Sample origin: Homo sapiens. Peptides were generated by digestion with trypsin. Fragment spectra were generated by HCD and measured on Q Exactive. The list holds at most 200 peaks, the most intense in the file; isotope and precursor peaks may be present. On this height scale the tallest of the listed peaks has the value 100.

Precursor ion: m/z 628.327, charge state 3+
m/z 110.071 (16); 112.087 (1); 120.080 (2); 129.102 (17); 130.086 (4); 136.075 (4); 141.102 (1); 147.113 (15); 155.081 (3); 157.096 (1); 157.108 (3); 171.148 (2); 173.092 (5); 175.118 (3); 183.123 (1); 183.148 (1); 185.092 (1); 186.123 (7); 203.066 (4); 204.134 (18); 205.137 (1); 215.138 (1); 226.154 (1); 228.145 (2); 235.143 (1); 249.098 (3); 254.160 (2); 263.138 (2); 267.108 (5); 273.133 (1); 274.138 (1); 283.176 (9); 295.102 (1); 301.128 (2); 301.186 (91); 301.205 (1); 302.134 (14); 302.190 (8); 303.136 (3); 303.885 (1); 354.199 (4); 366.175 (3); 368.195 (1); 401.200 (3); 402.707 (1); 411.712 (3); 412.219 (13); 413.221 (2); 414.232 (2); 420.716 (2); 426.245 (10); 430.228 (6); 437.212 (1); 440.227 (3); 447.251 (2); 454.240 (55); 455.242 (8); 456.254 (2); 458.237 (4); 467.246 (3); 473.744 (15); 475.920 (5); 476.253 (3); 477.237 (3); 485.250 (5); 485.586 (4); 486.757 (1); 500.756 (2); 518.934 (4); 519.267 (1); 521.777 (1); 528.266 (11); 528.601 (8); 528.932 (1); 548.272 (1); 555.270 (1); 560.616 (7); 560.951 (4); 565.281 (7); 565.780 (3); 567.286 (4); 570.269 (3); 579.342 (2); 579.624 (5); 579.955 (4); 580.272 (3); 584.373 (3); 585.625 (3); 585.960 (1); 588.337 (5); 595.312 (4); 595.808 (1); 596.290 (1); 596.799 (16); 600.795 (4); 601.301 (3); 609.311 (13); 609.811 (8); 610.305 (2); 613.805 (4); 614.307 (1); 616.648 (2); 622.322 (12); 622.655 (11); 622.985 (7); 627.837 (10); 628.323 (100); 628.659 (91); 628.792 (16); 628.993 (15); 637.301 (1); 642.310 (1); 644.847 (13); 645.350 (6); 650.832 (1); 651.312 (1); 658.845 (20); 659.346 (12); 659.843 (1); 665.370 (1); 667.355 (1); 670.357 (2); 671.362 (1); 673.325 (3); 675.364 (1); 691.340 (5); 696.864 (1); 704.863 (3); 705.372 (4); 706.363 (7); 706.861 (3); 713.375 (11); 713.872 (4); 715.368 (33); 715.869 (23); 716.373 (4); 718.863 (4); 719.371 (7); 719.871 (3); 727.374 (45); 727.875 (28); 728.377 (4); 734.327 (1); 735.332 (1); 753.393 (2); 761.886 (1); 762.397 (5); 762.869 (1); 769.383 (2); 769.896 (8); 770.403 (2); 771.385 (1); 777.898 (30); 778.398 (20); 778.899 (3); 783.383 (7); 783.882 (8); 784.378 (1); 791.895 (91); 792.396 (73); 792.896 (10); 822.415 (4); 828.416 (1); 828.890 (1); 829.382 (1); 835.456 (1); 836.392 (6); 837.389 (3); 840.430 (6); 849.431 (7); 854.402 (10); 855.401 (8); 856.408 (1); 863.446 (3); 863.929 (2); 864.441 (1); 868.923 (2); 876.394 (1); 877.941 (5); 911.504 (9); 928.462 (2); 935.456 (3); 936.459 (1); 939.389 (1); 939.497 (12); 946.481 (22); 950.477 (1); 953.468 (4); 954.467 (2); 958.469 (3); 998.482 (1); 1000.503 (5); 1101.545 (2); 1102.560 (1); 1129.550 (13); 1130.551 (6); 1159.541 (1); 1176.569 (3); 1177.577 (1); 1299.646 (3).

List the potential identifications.
1) RAPEPRPEFHVHEPGK 0.99

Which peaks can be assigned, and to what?
imm. H (110.071), imm. R-NH3 (112.087), imm. F (120.080), y1-H2O (129.102), y1-NH3 (130.086), y1 (147.113), PG internal (155.081), y2-H2O (186.123), y2 (204.134), y2 13C (205.137), b2 (228.145), HE-H2O internal (249.098), PR internal (254.160), HE internal (267.108), y3-H2O (283.176), y3 (301.186), y3 13C (302.190), b6 2+ (354.199), VHE internal (366.175), y4-H2O (412.219), y4-H2O 13C (413.221), a4 (426.245), y4 (430.228), b4-NH3 (437.212), b4 (454.240), b4 13C (455.242), b8 2+ (467.246), y5 (567.286), b10-NH3 2+ (600.795), b10-NH3 2+ 13C (601.301), b10 2+ (609.311), b10 2+ 13C (609.811), prec-H2O 3+ (622.322), prec-H2O 3+ 13C (622.655), prec-H2O 3+ 13C2 (622.985), prec 3+ (628.323), prec 3+ 13C (628.659), prec 3+ 13C2 (628.993), b11 2+ (658.845), b11 2+ 13C (659.346), b11 2+ 13C2 (659.843), y12-H2O 2+ (706.363), y12-H2O 2+ 13C (706.861), y12 2+ (715.368), y12 2+ 13C (715.869), y12 2+ 13C2 (716.373), b12-NH3 2+ (718.863), b12-NH3 2+ 13C (719.371), b12-NH3 2+ 13C2 (719.871), b12 2+ (727.374), b12 2+ 13C (727.875), b12 2+ 13C2 (728.377), b13-NH3 2+ (783.383), b13-NH3 2+ 13C (783.882), b13-NH3 2+ 13C2 (784.378), b13 2+ (791.895), b13 2+ 13C (792.396), b13 2+ 13C2 (792.896), y14 2+ (828.416), y15 2+ (863.929), y8 (950.477), y10-NH3 (1159.541), y10 (1176.569), y10 13C (1177.577), b11-NH3 (1299.646)